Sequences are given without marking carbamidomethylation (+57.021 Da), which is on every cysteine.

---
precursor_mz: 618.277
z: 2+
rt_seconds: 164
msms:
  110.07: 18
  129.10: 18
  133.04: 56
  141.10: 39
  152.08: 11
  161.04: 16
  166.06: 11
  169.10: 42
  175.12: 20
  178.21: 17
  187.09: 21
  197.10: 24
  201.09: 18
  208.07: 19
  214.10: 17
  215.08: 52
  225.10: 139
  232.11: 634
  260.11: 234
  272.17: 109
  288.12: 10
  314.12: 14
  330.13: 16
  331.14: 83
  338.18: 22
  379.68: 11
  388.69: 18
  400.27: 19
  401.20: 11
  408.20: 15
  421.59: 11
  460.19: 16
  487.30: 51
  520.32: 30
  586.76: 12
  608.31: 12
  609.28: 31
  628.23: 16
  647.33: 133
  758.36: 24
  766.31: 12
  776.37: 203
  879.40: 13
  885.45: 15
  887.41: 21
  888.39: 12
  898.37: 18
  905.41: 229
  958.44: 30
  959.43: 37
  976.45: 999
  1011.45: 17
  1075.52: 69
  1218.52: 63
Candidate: CVAEECSKPR, 99%
Mods: only the fixed ones; Elemental formula: C48H82N16O18S2; Intensity explained: 81%; Bonds covered: 9 of 9; Neutral mass: 1234.539 Da; Order taken from the database: none
Fragment ions:
mz,ion
976.45,y8
232.11,a2
260.11,b2
905.41,y7
776.37,y6
647.33,y5
272.17,y2
331.14,b3
1075.52,y9
133.04,a1
487.30,y4
959.43,y8-NH3
609.28,prec-H2O++
958.44,y8-H2O
758.36,y6-H2O
887.41,y7-H2O
175.12,y1
400.27,y3
201.09,int. AE
388.69,y6++
460.19,b4
330.13,int. AEE
888.39,y7-NH3
379.68,y6-H2O++

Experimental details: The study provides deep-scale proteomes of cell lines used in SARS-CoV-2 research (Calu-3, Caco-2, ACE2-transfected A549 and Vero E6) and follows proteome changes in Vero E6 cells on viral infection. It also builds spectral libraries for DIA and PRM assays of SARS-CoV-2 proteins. The proteins were cleaved with trypsin. For these measurements the instrument was Orbitrap Fusion Lumos.